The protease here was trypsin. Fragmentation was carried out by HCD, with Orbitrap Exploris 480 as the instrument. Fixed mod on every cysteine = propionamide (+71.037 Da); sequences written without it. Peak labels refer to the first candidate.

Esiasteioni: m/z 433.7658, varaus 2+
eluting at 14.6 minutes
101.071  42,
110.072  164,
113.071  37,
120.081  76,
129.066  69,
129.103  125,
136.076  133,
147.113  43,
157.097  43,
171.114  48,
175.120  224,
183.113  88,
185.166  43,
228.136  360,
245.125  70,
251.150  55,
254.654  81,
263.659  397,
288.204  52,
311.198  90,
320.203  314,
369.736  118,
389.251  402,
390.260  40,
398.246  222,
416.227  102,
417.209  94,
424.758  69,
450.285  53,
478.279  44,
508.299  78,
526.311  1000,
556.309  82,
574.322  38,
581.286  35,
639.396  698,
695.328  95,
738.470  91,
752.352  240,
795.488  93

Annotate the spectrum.
  175.120 y1 +R
  288.204 y2 +L
  389.251 y3 +T
  526.311 y4 +H
  263.659 y4²⁺
  639.396 y5 +L
  320.203 y5²⁺
  738.470 y6 +V
  369.736 y6²⁺
  795.488 y7 +G
  398.246 y7²⁺
  129.066 b2 +AG
  228.136 b3 +V
  478.279 b5 +LH
  508.299 y4-H2O
  254.654 y4-H2O²⁺
  311.198 y5-H2O²⁺
  101.071 a2
  450.285 a5
  424.758 parent-H2O²⁺
  129.103 internal GV-CO
  157.097 internal GV
  251.150 internal LH
  110.072 imm. H

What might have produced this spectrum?
AGVLHTLR
Probability correct: 99%

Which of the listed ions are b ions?
b2, b3 and b5.